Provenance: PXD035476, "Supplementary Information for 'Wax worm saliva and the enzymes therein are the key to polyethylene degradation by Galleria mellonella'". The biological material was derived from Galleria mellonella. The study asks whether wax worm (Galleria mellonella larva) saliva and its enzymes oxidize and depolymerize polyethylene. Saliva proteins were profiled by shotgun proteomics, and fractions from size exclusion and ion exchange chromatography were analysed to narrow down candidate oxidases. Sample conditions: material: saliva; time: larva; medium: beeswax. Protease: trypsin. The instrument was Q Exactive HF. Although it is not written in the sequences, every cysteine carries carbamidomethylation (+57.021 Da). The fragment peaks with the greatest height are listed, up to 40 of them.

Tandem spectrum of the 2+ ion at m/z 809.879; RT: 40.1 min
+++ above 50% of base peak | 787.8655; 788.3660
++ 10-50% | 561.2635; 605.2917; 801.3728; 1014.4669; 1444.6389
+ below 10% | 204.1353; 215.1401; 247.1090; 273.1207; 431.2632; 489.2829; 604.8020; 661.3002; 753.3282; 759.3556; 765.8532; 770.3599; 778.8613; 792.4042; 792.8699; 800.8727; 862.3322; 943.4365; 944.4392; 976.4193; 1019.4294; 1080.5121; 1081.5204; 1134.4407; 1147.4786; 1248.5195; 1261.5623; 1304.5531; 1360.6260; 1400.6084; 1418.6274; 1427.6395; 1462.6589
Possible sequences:
* TPVGLDAGFAGYGTDR, carrying a sodium ion in place of a proton (+21.982 Da) at an undetermined site (confidence 0.40)
Ion assignments: 1014.4669 = y10, 605.2917 = b6, 1444.6389 = b15, 801.3728 = parent-17^2, 800.8727 = parent-18^2, 1304.5531 = y13-17, 759.3556 = y15^2, 1134.4407 = y11-17, 273.1207 = y2-17, 661.3002 = y13^2, 943.4365 = y9